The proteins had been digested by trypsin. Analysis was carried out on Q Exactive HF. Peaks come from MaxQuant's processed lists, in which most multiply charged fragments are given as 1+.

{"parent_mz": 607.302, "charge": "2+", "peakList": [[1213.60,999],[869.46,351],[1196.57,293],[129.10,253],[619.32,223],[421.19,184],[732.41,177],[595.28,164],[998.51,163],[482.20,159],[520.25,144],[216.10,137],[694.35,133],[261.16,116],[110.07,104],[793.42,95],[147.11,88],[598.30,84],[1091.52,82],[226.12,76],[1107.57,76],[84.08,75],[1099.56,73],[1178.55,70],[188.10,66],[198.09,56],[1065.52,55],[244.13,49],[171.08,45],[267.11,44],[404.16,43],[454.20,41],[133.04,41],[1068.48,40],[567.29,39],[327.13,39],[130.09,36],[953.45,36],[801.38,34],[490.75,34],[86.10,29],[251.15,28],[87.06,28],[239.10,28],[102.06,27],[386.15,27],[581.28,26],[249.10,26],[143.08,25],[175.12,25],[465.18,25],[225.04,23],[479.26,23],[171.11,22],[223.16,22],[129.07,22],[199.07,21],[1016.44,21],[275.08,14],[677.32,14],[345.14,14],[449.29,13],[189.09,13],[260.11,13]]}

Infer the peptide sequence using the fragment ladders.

The precursor ion at m/z 607.302 carries charge 2+, so its neutral mass is 1212.589 Da.

y series | from C-terminus | start H2O + H+ (19.018):
y1 147.11: +128.09 = K
y2 261.16: +114.05 = N
y3 421.19: +160.03 = C(+57.02)
y4 520.25: +99.06 = V
y5 619.32: +99.07 = V
y6 732.41: +113.09 = L/I
y7 869.46: +137.05 = H
y8 998.51: +129.05 = E
y9 1099.56: +101.05 = T
End of the y ladder to MH+: 114.04 = N

In the b series, reading runs from the N-terminus and begins at a proton (1.007):
b2 216.10: +215.09 = a gap that may be N + T, or Q + S (this step gives no order)
b3 345.14: +129.04 = E
b4 482.20: +137.06 = H
b5 595.28: +113.08 = L/I
b6 694.35: +99.07 = V
b7 793.42: +99.07 = V
b8 953.45: +160.03 = C(+57.02)
End of the b ladder to MH+ - H2O: 242.14 = a gap that may be E + L/I, or K + N (this step gives no order)

Assigned peptide NTEHIVVC[Carbamidomethyl]NK, theoretical mass 1212.592 Da. Telling L from I takes more than these masses.

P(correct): 99%
Annotation: 84.08 is immonium K-NH3, 86.10 is immonium L/I, 87.06 is a1, 102.06 is immonium E, 110.07 is immonium H, 129.10 is y1-H2O, 130.09 is y1-NH3, 133.04 is immonium C(cam), 147.11 is y1, 188.10 is a2, 198.09 is b2-H2O, 199.07 is b2-NH3, 216.10 is b2, 223.16 is internal HI-CO, 244.13 is y2-NH3, 249.10 is internal EH-H2O, 251.15 is internal HI, 260.11 is internal VC[Carbamidomethyl], 261.16 is y2, 267.11 is internal EH, 275.08 is internal C[Carbamidomethyl]N, 327.13 is b3-H2O, 345.14 is b3, 404.16 is y3-NH3, 421.19 is y3, 449.29 is internal HIVV, 454.20 is a4, 465.18 is b4-NH3, 479.26 is internal EHIV, 482.20 is b4, 490.75 is y8-H2O²⁺, 520.25 is y4, 567.29 is a5, 595.28 is b5, 598.30 is precursor-H2O²⁺, 619.32 is y5, 677.32 is b6-NH3, 694.35 is b6, 732.41 is y6, 793.42 is b7, 869.46 is y7, 953.45 is b8, 998.51 is y8, 1099.56 is y9, 1213.60 is precursor